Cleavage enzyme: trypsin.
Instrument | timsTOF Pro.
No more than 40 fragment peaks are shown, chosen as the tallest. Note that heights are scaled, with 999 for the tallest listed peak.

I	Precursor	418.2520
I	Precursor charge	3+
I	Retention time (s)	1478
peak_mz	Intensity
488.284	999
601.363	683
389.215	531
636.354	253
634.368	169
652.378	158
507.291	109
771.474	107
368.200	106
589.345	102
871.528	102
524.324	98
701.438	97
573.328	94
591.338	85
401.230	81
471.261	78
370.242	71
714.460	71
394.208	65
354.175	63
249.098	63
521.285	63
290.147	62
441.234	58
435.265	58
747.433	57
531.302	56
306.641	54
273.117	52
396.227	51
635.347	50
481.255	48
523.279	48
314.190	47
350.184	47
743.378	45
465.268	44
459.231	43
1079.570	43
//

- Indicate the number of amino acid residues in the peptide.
  The peptide has 11 residues.

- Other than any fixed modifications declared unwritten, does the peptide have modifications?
  No.

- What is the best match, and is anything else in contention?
  1. QKQPGLIVVDR (confidence 0.99)

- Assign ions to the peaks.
  488.284 y(4)+; 601.363 y(5)+; 389.215 y(3)+; 634.368 b(6)-H2O+; 652.378 b(6)+; 771.474 y(7)+; 471.261 y(4)-NH3+; 714.460 y(6)+; 521.285 b(5)-H2O+; 290.147 y(2)+; 531.302 b(10)-NH3++; 273.117 y(2)-NH3+; 396.227 int QPGL; 635.347 b(6)-NH3+

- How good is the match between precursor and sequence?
  Error in ppm: +3.4 (calculated m/z 418.2506).

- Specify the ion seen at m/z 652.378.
  m/z 652.378 is identified as b(6)+, representing the first 6 residues (QKQPGL), charge 1+.